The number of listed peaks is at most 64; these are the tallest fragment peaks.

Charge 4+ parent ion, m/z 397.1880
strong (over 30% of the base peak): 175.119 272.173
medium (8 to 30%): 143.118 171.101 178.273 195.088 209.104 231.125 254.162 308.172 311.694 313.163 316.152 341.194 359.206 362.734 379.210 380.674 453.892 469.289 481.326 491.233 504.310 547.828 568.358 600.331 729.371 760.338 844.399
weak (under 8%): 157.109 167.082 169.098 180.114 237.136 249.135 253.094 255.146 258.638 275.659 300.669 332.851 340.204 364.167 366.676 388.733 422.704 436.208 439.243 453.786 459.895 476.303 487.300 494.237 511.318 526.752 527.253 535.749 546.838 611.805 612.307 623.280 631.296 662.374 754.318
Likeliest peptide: KHGLAHDEMKS[Phospho]PR (0.99)
Theoretical neutral mass: 1584.7232 Da
Precursor error: -0.2 ppm
Intensity explained: 53%
Bond coverage: 3 of 12
Order taken from the database: K1-A5, H6-S11
Fragment annotation:
ion	m/z
y1	175.119
y2	272.173
b5(2+)	254.162
y1-18	157.109
y2-17	255.146
y3-98	341.194
y3-98(2+)	171.101
y4-98	469.289
y5-98	600.331
y5-98(2+)	300.669
y6-98	729.371
y7-98	844.399
y7-98(2+)	422.704
y8-98(2+)	491.233
y9-98(2+)	526.752
y10-18(2+)	623.280
y11-98(2+)	611.805
b2-17	249.135
b8-17(2+)	436.208
internal HG	195.088
internal AH	209.104
internal HD	253.094
internal HGL	308.172
internal HGLA	379.210
y9-98(2+) isotope	527.253
y11-98(2+) isotope	612.307

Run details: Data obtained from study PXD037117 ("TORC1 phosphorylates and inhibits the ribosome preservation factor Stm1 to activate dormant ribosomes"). The study covers Saccharomyces cerevisiae and Homo sapiens. Experimental condition: extract: phosphopeptides (Fe(III)-IMAC enrichment). What were the spectra measured on? Orbitrap Fusion Lumos.